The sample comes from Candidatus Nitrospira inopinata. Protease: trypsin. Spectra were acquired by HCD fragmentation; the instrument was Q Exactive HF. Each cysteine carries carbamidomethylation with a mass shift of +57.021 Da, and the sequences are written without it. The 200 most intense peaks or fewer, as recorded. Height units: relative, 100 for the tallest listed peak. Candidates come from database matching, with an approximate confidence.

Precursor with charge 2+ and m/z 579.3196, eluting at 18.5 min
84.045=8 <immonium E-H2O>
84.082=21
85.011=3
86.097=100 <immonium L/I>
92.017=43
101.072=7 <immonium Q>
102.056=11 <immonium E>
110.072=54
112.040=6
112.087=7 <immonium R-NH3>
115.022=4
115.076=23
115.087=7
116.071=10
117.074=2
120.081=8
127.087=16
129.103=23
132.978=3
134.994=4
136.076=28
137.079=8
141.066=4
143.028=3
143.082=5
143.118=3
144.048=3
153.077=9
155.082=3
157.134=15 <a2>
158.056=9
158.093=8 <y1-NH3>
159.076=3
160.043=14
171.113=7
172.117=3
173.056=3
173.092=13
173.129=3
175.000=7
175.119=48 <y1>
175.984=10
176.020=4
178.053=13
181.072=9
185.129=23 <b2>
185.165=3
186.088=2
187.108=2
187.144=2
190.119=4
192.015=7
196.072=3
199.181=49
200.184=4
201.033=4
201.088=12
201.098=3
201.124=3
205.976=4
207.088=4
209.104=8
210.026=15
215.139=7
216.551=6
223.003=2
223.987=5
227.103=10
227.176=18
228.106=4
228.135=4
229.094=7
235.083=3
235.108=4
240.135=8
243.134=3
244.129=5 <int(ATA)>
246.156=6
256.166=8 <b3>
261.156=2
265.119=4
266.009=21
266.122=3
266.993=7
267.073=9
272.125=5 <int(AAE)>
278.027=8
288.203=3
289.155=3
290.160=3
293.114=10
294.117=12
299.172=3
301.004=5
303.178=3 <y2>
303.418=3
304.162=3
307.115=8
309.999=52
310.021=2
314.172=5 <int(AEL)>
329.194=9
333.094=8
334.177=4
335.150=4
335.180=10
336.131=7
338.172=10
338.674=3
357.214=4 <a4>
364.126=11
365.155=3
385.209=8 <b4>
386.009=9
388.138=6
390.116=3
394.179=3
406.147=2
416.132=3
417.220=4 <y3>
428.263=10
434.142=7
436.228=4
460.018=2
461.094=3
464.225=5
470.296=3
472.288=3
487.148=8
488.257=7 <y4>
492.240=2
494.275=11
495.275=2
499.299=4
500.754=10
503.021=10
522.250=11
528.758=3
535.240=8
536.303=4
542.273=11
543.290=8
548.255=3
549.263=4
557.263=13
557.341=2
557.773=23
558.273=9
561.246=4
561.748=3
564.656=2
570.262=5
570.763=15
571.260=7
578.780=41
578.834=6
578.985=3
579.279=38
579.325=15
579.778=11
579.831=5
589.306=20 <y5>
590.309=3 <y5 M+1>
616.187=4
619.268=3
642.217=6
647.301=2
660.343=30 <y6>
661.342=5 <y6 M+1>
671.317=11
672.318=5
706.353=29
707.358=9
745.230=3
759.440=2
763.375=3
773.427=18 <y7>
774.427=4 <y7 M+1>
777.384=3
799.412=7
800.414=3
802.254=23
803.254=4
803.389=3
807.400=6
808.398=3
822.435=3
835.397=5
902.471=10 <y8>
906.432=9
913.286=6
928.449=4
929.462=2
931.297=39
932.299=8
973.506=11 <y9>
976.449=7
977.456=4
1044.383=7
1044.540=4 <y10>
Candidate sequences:
1) LAAELATANQR - confident
Theoretical neutral mass: 1156.6200 Da | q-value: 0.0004 | Organism: Candidatus Nitrospira